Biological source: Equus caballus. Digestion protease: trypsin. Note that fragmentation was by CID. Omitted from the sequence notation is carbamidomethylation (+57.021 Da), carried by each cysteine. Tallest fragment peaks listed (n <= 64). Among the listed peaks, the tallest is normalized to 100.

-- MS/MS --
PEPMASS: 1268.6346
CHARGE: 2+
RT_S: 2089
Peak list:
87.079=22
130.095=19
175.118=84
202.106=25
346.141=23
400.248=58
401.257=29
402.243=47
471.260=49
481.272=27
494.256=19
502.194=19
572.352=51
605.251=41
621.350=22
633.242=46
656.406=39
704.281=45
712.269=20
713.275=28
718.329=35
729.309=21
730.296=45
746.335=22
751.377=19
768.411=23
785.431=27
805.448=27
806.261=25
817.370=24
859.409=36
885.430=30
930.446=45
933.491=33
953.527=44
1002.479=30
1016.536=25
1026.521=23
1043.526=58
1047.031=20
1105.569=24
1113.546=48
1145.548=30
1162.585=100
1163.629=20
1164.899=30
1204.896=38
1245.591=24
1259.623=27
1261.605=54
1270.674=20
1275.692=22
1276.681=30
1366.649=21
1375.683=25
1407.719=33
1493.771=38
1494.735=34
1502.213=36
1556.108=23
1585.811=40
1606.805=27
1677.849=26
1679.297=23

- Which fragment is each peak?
    175.12 y1
  572.35 y5
  933.49 y8
  1105.57 y10
  1162.59 y11
  1275.69 y12
  1493.77 y14
  1606.81 y15
  1677.85 y16
  633.24 b5
  746.34 b6
  859.41 b7
  930.45 b8
  1043.53 b9
  1261.61 b11
  1145.55 y11-NH3
  729.31 b6-NH3
  1026.52 b9-NH3
  1113.55 b10-NH3
  1585.81 b15-H2O
  605.25 a5
  1259.62 parent-H2O^2+

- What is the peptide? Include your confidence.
  ICNNMLLAISMIGTAETMNLGIR
Confidence: confident, 99%

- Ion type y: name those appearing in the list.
  y1, y5, y8, y10, y11, y12, y14, y15 and y16.